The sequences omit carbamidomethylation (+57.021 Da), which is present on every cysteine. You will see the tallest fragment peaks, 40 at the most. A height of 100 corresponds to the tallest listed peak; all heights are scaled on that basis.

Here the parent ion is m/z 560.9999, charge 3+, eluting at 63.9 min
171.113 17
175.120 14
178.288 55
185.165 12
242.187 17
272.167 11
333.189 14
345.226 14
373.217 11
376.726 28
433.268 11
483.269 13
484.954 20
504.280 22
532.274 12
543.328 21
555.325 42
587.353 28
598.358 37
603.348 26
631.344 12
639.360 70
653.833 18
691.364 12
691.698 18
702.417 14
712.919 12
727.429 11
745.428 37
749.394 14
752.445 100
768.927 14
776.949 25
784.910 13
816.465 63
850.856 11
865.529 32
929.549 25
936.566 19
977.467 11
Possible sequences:
#1 KQDIIFAILK[Formyl]QHAK, 0.90
PTMs: formylation on K10 | Error: +3.3 ppm | Explained intensity: 55% | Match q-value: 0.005 | From protein: Transcription termination factor Rho (rho, P0AG32) | Location: 31-44 | Measured neutral mass: 1679.978 Da | Order taken from the database: D3-I5, Q11-K14
What each peak is: b6++ (373.217) | y6++ (376.726) | y7++ (433.268) | y4 (483.269) | precursor-NH3+++ (555.325) | b5 (598.358) | y5 (639.360) | y12++ (712.919) | b6 (745.428) | y6 (752.445) | y13++ (776.949) | b7 (816.465) | y7 (865.529) | b8 (929.549) | y8 (936.566)

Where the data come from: organism=Escherichia coli. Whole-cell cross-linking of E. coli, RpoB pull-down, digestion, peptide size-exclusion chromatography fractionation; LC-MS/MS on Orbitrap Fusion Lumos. Conditions of this sample: fraction: peptide SEC fraction 9. Proteins were subjected to digestion with trypsin. The fragmentation method was HCD, and the measurements were made on Orbitrap Fusion Lumos.